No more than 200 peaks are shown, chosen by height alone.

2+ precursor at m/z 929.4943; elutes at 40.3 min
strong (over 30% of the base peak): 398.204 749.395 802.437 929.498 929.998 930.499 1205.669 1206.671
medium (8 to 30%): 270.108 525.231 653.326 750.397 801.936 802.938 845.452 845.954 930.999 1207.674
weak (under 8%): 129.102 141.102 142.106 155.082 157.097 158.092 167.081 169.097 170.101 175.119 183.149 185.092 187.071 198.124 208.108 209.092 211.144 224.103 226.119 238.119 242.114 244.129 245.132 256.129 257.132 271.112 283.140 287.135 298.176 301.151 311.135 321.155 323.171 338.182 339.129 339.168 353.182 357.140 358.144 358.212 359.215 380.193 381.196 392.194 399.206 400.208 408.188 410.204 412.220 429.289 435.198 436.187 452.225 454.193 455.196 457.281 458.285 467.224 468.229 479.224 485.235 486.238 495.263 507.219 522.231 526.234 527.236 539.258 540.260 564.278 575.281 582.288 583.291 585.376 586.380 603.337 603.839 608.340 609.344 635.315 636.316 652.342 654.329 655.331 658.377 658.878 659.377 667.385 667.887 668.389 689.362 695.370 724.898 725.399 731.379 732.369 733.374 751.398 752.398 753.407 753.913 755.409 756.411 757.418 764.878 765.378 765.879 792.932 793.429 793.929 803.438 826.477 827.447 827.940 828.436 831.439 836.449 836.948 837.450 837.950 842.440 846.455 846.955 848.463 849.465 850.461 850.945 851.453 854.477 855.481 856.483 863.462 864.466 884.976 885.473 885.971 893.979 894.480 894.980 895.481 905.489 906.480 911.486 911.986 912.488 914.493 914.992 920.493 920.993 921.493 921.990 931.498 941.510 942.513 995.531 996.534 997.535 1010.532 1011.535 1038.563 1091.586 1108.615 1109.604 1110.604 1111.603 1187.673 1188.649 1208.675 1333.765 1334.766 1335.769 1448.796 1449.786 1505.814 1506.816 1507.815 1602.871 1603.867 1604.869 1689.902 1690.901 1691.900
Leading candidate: APSPGDKPIFVPLSNYR
P(correct): 99%
Modifications: none | Theoretical neutral mass: 1856.9785 Da | Cleavages seen: 16 of 16 | Source protein: Napsin-A (NAPSA, O96009) | Location: 58-74 | Neutral mass: 1856.974 Da
Annotated peaks: y1 = 175.12 | y2 = 338.18 | y3 = 452.23 | y4 = 539.26 | y5 = 652.34 | y6 = 749.40 | y7 = 848.46 | y8 = 995.53 | y9 = 1108.62 | y10 = 1205.67 | y10++ = 603.34 | y11 = 1333.77 | y11++ = 667.39 | y12 = 1448.80 | y12++ = 724.90 | y13 = 1505.81 | y13++ = 753.41 | y14 = 1602.87 | y14++ = 801.94 | y15 = 1689.90 | y15++ = 845.45 | y16++ = 893.98 | b2 = 169.10 | b3 = 256.13 | b4 = 353.18 | b5 = 410.20 | b6 = 525.23 | b7 = 653.33 | b9 = 863.46 | b10 = 1010.53 | b11 = 1109.60 | b16++ = 842.44 | y1-NH3 = 158.09 | y2-NH3 = 321.16 | y3-NH3 = 435.20 | y4-NH3 = 522.23 | y6-H2O = 731.38 | y7-NH3 = 831.44 | y11-H2O++ = 658.38 | y11-NH3++ = 658.88 | y14-H2O++ = 792.93 | y14-NH3++ = 793.43 | y15-H2O++ = 836.45 | y16-H2O++ = 884.98 | b3-H2O = 238.12 | b5-H2O = 392.19 | b6-H2O = 507.22 | b7-H2O = 635.32 | b8-H2O = 732.37 | b11-H2O = 1091.59 | b12-H2O = 1188.65 | b14-NH3++ = 695.37 | a2 = 141.10 | parent-H2O++ = 920.49 | parent++ = 929.50 | internal PG = 155.08 | internal PS-CO = 157.10 | internal PS-H2O = 167.08 | internal PI-CO = 183.15 | internal PS = 185.09 | internal PI = 211.14 | internal SPG-H2O = 224.10 | internal SPG = 242.11 | internal DK = 244.13 | internal PGD = 270.11 | internal PLS = 298.18 | internal GDK = 301.15 | internal PSPG = 339.17 | internal SPGD = 357.14 | internal PIF = 358.21 | internal PGDK = 398.20 | internal PLSN = 412.22 | internal PSPGD = 454.19 | internal PIFV = 457.28 | internal PLSNY = 575.28 | internal PSPGDK = 582.29 | internal PGDKPI = 608.34 | a2 iso1 = 142.11 | b2 iso1 = 170.10 | internal DK iso1 = 245.13 | b3 iso1 = 257.13 | internal PGD iso1 = 271.11 | internal SPGD iso1 = 358.14 | internal PIF iso1 = 359.22 | internal PGDK iso1 = 399.21 | internal PGDK iso2 = 400.21 | internal PSPGD iso1 = 455.20 | internal PIFV iso1 = 458.29 | b6 iso1 = 526.23 | b6 iso2 = 527.24 | y4 iso1 = 540.26 | internal PSPGDK iso1 = 583.29 | y10++ iso1 = 603.84 | internal PGDKPI iso1 = 609.34 | b7-H2O iso1 = 636.32 | b7 iso1 = 654.33 | b7 iso2 = 655.33 | y11-NH3++ iso1 = 659.38 | y11++ iso1 = 667.89 | y11++ iso2 = 668.39 | y12++ iso1 = 725.40 | b8-H2O iso1 = 733.37 | y6 iso1 = 750.40 | y6 iso2 = 751.40 | y6 iso3 = 752.40 | y13++ iso1 = 753.91 | y14-NH3++ iso1 = 793.93 | y14++ iso1 = 802.44 | y14++ iso2 = 802.94 | y14++ iso3 = 803.44 | y15-H2O++ iso1 = 836.95 | y15-H2O++ iso2 = 837.45 | y15-H2O++ iso3 = 837.95 | y15++ iso1 = 845.95 | y15++ iso2 = 846.46 | y15++ iso3 = 846.96 | y7 iso1 = 849.47 | b9 iso1 = 864.47 | y16-H2O++ iso1 = 885.47 | y16-H2O++ iso2 = 885.97 | y16++ iso1 = 894.48 | y16++ iso2 = 894.98 | y16++ iso3 = 895.48 | parent-H2O++ iso1 = 920.99 | parent-H2O++ iso2 = 921.49 | parent-H2O++ iso3 = 921.99 | parent++ iso1 = 930.00 | parent++ iso2 = 930.50 | parent++ iso3 = 931.00 | y8 iso1 = 996.53 | y8 iso2 = 997.54 | b10 iso1 = 1011.54 | b11 iso1 = 1110.60 | b11 iso2 = 1111.60 | y10 iso1 = 1206.67 | y10 iso2 = 1207.67 | y10 iso3 = 1208.68 | y11 iso1 = 1334.77 | y11 iso2 = 1335.77 | y13 iso1 = 1506.82 | y13 iso2 = 1507.82 | y14 iso1 = 1603.87 | y14 iso2 = 1604.87 | y15 iso1 = 1690.90 | y15 iso2 = 1691.90

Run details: The sample under study is from Homo sapiens. The method of fragmentation was HCD.